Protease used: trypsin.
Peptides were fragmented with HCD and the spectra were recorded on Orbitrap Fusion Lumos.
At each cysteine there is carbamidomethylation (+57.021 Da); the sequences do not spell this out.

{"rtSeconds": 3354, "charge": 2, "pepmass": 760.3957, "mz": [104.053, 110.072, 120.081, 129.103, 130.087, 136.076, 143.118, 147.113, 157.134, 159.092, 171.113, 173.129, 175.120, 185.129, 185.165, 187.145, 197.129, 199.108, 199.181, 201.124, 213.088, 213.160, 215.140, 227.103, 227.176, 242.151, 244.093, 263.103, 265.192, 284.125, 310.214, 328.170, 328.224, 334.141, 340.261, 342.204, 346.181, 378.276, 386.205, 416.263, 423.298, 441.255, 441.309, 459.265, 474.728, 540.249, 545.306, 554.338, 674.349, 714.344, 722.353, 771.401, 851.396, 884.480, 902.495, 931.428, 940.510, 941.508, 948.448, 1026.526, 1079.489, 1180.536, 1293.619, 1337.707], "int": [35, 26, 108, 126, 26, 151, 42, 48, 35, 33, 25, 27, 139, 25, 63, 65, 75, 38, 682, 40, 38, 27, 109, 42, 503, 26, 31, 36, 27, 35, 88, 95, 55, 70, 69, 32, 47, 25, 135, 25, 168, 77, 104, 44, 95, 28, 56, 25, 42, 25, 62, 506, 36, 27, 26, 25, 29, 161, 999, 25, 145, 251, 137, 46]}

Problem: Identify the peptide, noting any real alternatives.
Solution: LILTMPETMSVER
How sure: secure

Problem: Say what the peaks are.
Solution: 104.053 immonium M; 175.120 y1; 187.145 LT-CO internal; 197.129 LT-H2O internal; 199.108 PE-CO internal; 199.181 a2; 215.140 LT internal; 227.103 PE internal; 227.176 b2; 310.214 ILT-H2O internal; 328.170 LTM-H2O internal; 328.224 ILT internal; 340.261 b3; 346.181 LTM internal; 386.205 y3-NH3; 423.298 b4-H2O; 441.309 b4; 459.265 ILTM internal; 474.728 y8++; 540.249 y9++; 554.338 b5-H2O; 722.353 y6; 851.396 y7; 931.428 y8-NH3; 948.448 y8; 1079.489 y9; 1180.536 y10; 1293.619 y11
Apparently also in the isolation window: IIDENGGKLPDAIGIPEEQLR, charge 3, m/z 759.74; its peaks: 342.204 b3; 416.263 y3; 545.306 y4; 674.349 y5; 771.401 y6; 884.480 y7; 940.510 b9; 941.508 y8; 1337.707 y12